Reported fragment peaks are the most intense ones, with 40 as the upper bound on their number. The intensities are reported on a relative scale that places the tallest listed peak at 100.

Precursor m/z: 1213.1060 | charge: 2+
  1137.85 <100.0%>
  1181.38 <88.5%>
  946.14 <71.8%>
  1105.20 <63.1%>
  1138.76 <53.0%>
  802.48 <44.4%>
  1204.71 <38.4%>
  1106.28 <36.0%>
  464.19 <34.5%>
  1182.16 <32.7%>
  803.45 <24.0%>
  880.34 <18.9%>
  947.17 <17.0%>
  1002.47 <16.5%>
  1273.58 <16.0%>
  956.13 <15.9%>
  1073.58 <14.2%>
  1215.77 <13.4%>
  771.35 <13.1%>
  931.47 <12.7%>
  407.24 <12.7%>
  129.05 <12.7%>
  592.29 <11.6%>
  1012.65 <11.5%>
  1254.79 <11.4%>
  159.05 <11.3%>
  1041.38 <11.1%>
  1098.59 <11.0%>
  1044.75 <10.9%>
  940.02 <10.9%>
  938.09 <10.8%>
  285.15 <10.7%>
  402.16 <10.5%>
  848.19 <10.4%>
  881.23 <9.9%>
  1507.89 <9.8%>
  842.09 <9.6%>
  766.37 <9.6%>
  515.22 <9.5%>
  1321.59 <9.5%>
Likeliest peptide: TENGLKQM(ox)SFSLAAEPIQGPYK 99%
Modifications: oxidation on M8
Calculated mass: 2424.1995 Da
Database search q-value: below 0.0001
Peaks accounted for: 407.24 -> y3 | 464.19 -> y4 | 592.29 -> y5 | 802.48 -> y7 | 931.47 -> y8 | 1002.47 -> y9 | 1073.58 -> y10 | 1273.58 -> y12 | 1507.89 -> y14 | 956.13 -> y17^2 | 1012.65 -> y18^2 | 402.16 -> b4 | 515.22 -> b5 | 771.35 -> b7 | 129.05 -> y1-18 | 803.45 -> y7 13C

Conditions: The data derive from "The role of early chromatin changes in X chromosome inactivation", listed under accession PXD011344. The sample was obtained from Mus musculus. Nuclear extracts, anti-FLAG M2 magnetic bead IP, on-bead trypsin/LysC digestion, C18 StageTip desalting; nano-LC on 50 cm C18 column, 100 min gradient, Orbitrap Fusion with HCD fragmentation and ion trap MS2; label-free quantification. Recorded for this sample: strain: TX1072 female embryonic stem cell line or derived clone; material: embryonic stem cell nuclear extract; extract: anti-FLAG immunoprecipitation, on-bead digest. Proteins were subjected to digestion with trypsin. Mass spectrometer Orbitrap Fusion, fragmentation HCD. Expect fragment mass errors of up to 0.5 m/z.